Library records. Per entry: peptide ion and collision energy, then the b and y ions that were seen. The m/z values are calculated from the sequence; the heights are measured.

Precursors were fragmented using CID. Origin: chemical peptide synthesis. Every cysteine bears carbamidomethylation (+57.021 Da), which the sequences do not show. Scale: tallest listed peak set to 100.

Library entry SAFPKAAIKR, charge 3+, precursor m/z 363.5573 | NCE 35
152.111  1 y2++
159.076  8 b2
175.119  2 y1
208.653  1 y3++
244.171  1 y4++
266.150  1 b5++
279.690  1 y5++
301.668  1 b6++
303.214  1 y2
306.145  4 b3
337.187  1 b7++
343.737  5 y6++
392.264  56 y7++
393.729  1 b8++
416.298  1 y3
457.777  1 b9++
465.798  100 y8++
487.335  1 y4
501.316  6 y9++
531.293  1 b5
558.372  3 y5
602.330  1 b6
673.367  1 b7
686.467  1 y6
783.520  1 y7
786.451  1 b8

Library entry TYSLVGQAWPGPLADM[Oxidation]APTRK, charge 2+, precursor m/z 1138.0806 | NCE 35
352.150  1 b3
404.262  1 y3
465.234  1 b4
501.314  4 y4
558.298  1 y10++
564.303  2 b5
572.352  2 y5
586.808  1 y11++
621.324  2 b6
635.335  2 y12++
719.387  13 y6
728.374  2 y13++
749.383  2 b7
763.893  1 y14++
820.420  7 b8
827.922  1 y15++
834.414  5 y7
856.433  8 y16++
905.451  8 y8
905.967  8 y17++
962.509  6 y18++
1006.025  7 y19++
1006.499  15 b9
1018.535  1 y9
1065.028  2 b20++
1087.557  2 y20++
1103.552  3 b10
1115.588  13 y10
1160.573  1 b11
1172.609  7 y11
1257.626  1 b12
1269.662  100 y12
1370.710  1 b13
1441.747  3 b14
1455.741  25 y13
1526.778  11 y14
1556.774  6 b15
1654.837  1 y15
1703.810  1 b16
1711.858  12 y16
1774.847  2 b17
1810.927  1 y17
1871.900  1 b18
1972.947  1 b19

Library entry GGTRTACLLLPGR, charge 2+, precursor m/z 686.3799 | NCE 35
216.098  2 b3
232.140  3 y2
329.193  41 y3
334.726  1 y6++
372.199  11 b4
409.203  6 b8++
442.277  27 y4
450.260  2 y8++
473.247  6 b5
522.287  4 b10++
544.284  7 b6
555.361  18 y5
578.835  10 y10++
599.324  9 b12++
629.358  13 y11++
657.869  26 y12++
668.445  100 y6
704.314  7 b7
817.398  8 b8
828.476  17 y7
899.513  15 y8
930.483  22 b9
1000.561  26 y9
1043.567  69 b10
1140.619  2 b11
1156.662  1 y10
1197.641  13 b12
1257.710  1 y11

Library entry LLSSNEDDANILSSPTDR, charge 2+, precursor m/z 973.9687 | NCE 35
290.146  1 y2
314.207  1 b3
391.194  1 y3
401.239  1 b4
488.246  48 y4
515.282  2 b5
537.283  1 y10++
575.278  48 y5
644.325  6 b6
652.310  1 y12++
662.310  89 y6
716.831  1 y13++
759.352  5 b7
775.394  100 y7
817.369  6 y15++
860.885  23 y16++
874.379  9 b8
888.479  19 y8
917.427  2 y17++
945.416  7 b9
1002.521  25 y9
1059.459  12 b10
1073.559  13 y10
1172.543  37 b11
1188.585  12 y11
1285.627  25 b12
1303.612  18 y12
1372.659  10 b13
1432.655  7 y13
1459.691  9 b14
1546.698  4 y14
1556.744  1 b15
1633.730  2 y15
1657.792  1 b16
1720.762  2 y16
1772.818  2 b17

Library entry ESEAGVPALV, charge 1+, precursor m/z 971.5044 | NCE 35
302.207  1 y3
399.260  100 y4
417.162  1 b4
474.183  1 b5
498.329  2 y5
555.350  22 y6
573.251  19 b6
626.387  5 y7
670.304  3 b7
741.341  12 b8
755.430  6 y8
842.462  1 y9
854.425  49 b9

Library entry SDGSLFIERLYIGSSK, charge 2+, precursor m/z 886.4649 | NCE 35
260.088  1 b3
321.177  3 y3
347.120  1 b4
378.198  17 y4
460.204  2 b5
462.269  1 y8++
491.282  14 y5
503.254  1 b9++
559.796  1 b10++
583.332  2 y10++
607.272  2 b6
641.327  1 b11++
654.346  10 y6
656.867  4 y11++
697.869  1 b12++
713.409  8 y12++
720.356  1 b7
726.380  1 b13++
756.925  3 y13++
767.430  8 y7
769.896  1 b14++
785.435  100 y14++
813.412  2 b15++
849.399  2 b8
923.531  16 y8
1005.500  6 b9
1052.573  15 y9
1118.584  12 b10
1165.658  14 y10
1281.647  25 b11
1312.726  11 y11
1394.731  34 b12
1425.810  2 y12
1451.753  8 b13
1512.842  1 y13
1538.785  8 b14
1569.864  1 y14
1625.817  5 b15

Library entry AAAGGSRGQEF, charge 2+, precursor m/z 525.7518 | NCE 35
166.086  8 y1
214.119  8 b3
271.140  5 b4
295.129  11 y2
314.662  1 b8++
328.162  4 b5
378.691  4 b9++
390.685  1 y7++
415.194  2 b6
419.196  7 y8++
423.187  2 y3
443.212  100 b10++
454.715  99 y9++
480.209  6 y4
490.233  8 y10++
571.295  13 b7
628.316  4 b8
636.310  5 y5
723.342  9 y6
756.375  39 b9
780.363  19 y7
837.385  31 y8
885.417  19 b10
908.422  19 y9
979.459  1 y10

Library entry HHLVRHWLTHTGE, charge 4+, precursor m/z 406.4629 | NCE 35
130.075  8 b3+++
138.066  6 b2++
148.060  15 y1
163.097  1 b4+++
205.082  9 y2
215.131  2 b5+++
222.098  1 y4++
244.142  2 b4++
260.817  5 b6+++
275.125  12 b2
306.130  14 y3
322.193  7 b5++
322.844  13 b7+++
327.491  4 y8+++
329.164  5 y6++
360.539  11 b8+++
379.525  5 y9+++
388.209  20 b3
390.722  100 b6++
394.221  14 b9+++
422.203  9 y7++
439.907  39 b10+++
443.188  3 y4
450.242  5 y11+++
473.590  21 b11+++
483.762  39 b7++
490.733  6 y8++
492.597  47 b12+++
495.928  25 y12+++
540.304  7 b8++
544.236  30 y5
568.783  8 y9++
590.828  15 b9++
618.318  3 y10++
643.379  3 b5
657.320  8 y6
659.357  5 b10++
674.860  1 y11++
738.392  1 b12++
780.438  1 b6
843.400  1 y7
980.458  1 y8

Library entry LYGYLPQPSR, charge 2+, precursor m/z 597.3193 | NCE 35
175.119  1 y1
262.151  1 y2
277.155  10 b2
292.661  1 y5++
334.176  10 b3
349.203  1 y6++
359.204  14 y3
430.735  1 y7++
459.246  1 y8++
487.262  2 y4
497.239  17 b4
540.777  5 y9++
584.315  100 y5
610.324  29 b5
697.399  32 y6
707.376  1 b6
835.435  11 b7
860.462  5 y7
917.484  44 y8
932.488  1 b8
1019.520  1 b9
1080.547  1 y9